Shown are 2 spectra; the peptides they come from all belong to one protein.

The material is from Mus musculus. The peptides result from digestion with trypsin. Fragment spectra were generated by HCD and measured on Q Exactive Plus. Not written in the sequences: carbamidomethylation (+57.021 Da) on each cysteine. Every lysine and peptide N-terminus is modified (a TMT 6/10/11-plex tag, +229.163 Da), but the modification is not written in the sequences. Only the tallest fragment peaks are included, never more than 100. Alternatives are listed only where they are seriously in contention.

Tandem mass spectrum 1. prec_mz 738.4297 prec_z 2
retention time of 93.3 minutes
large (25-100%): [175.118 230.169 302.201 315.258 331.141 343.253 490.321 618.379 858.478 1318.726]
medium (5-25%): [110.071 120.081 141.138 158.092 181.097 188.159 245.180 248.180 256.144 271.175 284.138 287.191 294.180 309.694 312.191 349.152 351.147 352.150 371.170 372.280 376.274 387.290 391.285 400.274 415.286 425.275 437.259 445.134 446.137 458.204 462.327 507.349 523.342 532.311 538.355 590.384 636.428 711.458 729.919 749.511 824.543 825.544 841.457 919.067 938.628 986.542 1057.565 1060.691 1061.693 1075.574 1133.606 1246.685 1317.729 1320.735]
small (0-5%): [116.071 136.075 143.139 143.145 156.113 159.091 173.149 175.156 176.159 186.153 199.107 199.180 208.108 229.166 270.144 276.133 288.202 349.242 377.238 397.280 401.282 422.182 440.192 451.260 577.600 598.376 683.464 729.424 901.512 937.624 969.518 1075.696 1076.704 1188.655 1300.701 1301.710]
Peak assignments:
120.081,imm(F)
158.092,y1-NH3
159.091,imm(W)
175.118,y1
230.169,tag ion
271.175,y2-NH3
288.202,y2
315.258,a1
343.253,b1
371.170,PWS internal
401.282,y3
458.204,PWSS internal
462.327,a2
490.321,b2
590.384,a3
618.379,b3
729.424,precursor-H2O(2+)
729.919,precursor-NH3(2+)
841.457,y7-NH3
858.478,y7
901.512,b5
969.518,y8-NH3
986.542,y8
1057.565,b7-H2O
1075.574,b7
1133.606,y9
1188.655,b8
Peptide candidates:
1. LFQPWSSLLR (confidence 99%)

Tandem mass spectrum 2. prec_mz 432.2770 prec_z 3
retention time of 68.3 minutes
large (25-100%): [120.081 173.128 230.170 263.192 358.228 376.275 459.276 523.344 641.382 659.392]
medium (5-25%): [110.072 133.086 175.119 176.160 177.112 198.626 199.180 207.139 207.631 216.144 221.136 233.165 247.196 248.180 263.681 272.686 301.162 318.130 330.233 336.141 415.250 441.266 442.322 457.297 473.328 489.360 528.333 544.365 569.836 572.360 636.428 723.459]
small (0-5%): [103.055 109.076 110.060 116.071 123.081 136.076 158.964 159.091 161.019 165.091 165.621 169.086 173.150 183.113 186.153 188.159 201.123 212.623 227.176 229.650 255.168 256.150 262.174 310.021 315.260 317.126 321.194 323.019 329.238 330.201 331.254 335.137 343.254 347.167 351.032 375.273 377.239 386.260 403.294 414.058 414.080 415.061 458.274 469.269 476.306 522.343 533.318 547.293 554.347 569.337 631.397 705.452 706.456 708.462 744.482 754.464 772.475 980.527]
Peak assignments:
120.081,imm(F)
173.128,IS-CO internal
183.113,IS-H2O internal
201.123,IS internal
230.170,tag ion
262.174,y2(2+)
330.233,a1
358.228,b1
376.275,y1
441.266,b2-H2O
459.276,b2
523.344,y2
544.365,a3
554.347,b3-H2O
572.360,b3
631.397,a4
636.428,y3
641.382,b4-H2O
659.392,b4
705.452,y4-H2O
723.459,y4
744.482,a5
754.464,b5-H2O
772.475,b5
Peptide candidates:
1. QTISLFK (confidence 90%)

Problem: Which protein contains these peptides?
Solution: E3 ubiquitin-protein ligase CBL (Cbl, P22682).

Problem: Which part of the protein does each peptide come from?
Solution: QTISLFK (126-132), LFQPWSSLLR (245-254).

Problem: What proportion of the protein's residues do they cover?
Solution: Out of 913 residues, 17; that is 2%.